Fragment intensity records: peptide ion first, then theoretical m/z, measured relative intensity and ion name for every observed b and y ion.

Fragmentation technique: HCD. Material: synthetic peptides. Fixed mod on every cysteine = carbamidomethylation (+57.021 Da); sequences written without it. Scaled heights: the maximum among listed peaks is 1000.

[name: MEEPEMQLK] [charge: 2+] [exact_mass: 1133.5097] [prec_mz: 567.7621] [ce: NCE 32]
• 147.113 — 78 y1
• 260.197 — 87 y2
• 261.090 — 740 b2
• 373.199 — 220 y6^2
• 388.255 — 91 y3
• 390.133 — 151 b3
• 519.296 — 198 y4
• 616.228 — 12 b5
• 648.339 — 93 y5
• 745.391 — 1000 y6
• 874.434 — 302 y7
• 1003.477 — 183 y8

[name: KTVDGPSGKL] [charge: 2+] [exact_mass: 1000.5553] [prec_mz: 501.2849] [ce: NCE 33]
• 132.102 — 119 y1
• 230.150 — 165 b2
• 260.197 — 226 y2
• 317.218 — 195 y3
• 329.218 — 127 b3
• 404.250 — 55 y4
• 435.738 — 122 b9^2
• 444.245 — 422 b4
• 558.325 — 1000 y6
• 598.320 — 40 b6
• 673.352 — 601 y7
• 685.352 — 249 b7
• 742.373 — 557 b8
• 772.420 — 710 y8
• 870.468 — 158 b9
• 873.468 — 988 y9

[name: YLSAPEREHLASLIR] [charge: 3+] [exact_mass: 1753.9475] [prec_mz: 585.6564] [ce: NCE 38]
• 175.119 — 198 y1
• 277.155 — 95 b2
• 288.203 — 16 y2
• 364.187 — 25 b3
• 401.287 — 13 y3
• 405.253 — 8 y7^2
• 469.775 — 5 y8^2
• 488.319 — 51 y4
• 542.265 — 7 b9^2
• 547.825 — 94 y9^2
• 559.356 — 115 y5
• 612.346 — 16 y10^2
• 660.873 — 302 y11^2
• 672.440 — 73 y6
• 696.391 — 137 y12^2
• 734.383 — 4 b13^2
• 739.907 — 1000 y13^2
• 796.449 — 173 y14^2
• 809.499 — 69 y7
• 938.542 — 48 y8
• 946.463 — 8 b8
• 1083.522 — 9 b9

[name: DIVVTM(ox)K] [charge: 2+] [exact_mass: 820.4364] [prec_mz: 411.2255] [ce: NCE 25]
• 147.113 — 110 y1
• 229.118 — 580 b2
• 294.148 — 134 y2
• 297.170 — 86 y5^2
• 328.187 — 122 b3
• 395.196 — 421 y3
• 494.264 — 543 y4
• 593.333 — 1000 y5

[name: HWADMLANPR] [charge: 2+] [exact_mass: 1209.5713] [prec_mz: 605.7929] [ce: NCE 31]
• 175.119 — 62 y1
• 272.172 — 98 y2
• 324.146 — 496 b2
• 386.215 — 19 y3
• 395.183 — 33 b3
• 413.189 — 9 b7^2
• 457.252 — 61 y4
• 510.210 — 53 b4
• 537.263 — 11 y9^2
• 570.336 — 55 y5
• 641.250 — 27 b5
• 701.376 — 242 y6
• 754.334 — 28 b6
• 816.403 — 238 y7
• 825.371 — 18 b7
• 887.440 — 1000 y8
• 939.414 — 14 b8
• 1073.520 — 559 y9

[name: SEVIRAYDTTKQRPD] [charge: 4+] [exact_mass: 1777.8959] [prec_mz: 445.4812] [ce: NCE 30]
• 134.045 — 94 y1
• 217.082 — 209 b2
• 231.098 — 104 y2
• 322.180 — 86 y5^2
• 372.704 — 58 y6^2
• 387.199 — 52 y3
• 423.227 — 275 y7^2
• 450.897 — 68 y11^3
• 488.592 — 147 y12^3
• 515.257 — 325 y4
• 521.614 — 1000 y13^3
• 564.629 — 256 y14^3
• 643.352 — 167 y5
• 732.384 — 26 y12^2
• 744.400 — 45 y6

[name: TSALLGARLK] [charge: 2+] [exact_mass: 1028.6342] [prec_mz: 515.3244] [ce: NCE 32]
• 147.113 — 29 y1
• 189.087 — 148 b2
• 260.124 — 478 b3
• 272.682 — 2 y5^2
• 329.224 — 69 y6^2
• 373.208 — 229 b4
• 385.766 — 82 y7^2
• 421.285 — 160 y8^2
• 442.272 — 7 b9^2
• 464.801 — 107 y9^2
• 486.292 — 33 b5
• 487.335 — 71 y4
• 543.314 — 3 b6
• 544.357 — 1000 y5
• 614.351 — 1 b7
• 657.441 — 759 y6
• 770.525 — 250 y7
• 841.562 — 201 y8
• 883.536 — 13 b9
• 928.594 — 26 y9

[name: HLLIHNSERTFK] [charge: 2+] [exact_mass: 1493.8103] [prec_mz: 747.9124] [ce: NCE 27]
• 147.113 — 336 y1
• 251.150 — 1000 b2
• 364.234 — 355 b3
• 477.318 — 725 b4
• 622.841 — 441 y10^2
• 679.383 — 426 y11^2
• 1018.506 — 970 y8
• 1131.591 — 706 y9
• 1244.675 — 993 y10

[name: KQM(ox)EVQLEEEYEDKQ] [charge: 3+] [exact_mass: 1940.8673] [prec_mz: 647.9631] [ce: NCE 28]
• 147.076 — 547 y1
• 275.171 — 197 y2
• 316.657 — 188 b5^2
• 341.656 — 89 y5^2
• 380.687 — 481 b6^2
• 390.198 — 424 y3
• 404.196 — 91 b3
• 437.229 — 228 b7^2
• 470.698 — 50 y7^2
• 501.750 — 167 b8^2
• 519.241 — 343 y4
• 533.239 — 242 b4
• 566.271 — 164 b9^2
• 630.792 — 58 b10^2
• 632.307 — 646 b5
• 682.304 — 690 y5
• 760.366 — 1000 b6
• 811.347 — 447 y6
• 873.450 — 489 b7
• 940.389 — 530 y7
• 1002.492 — 304 b8
• 1069.432 — 321 y8
• 1131.535 — 107 b9
• 1182.516 — 171 y9
• 1260.578 — 70 b10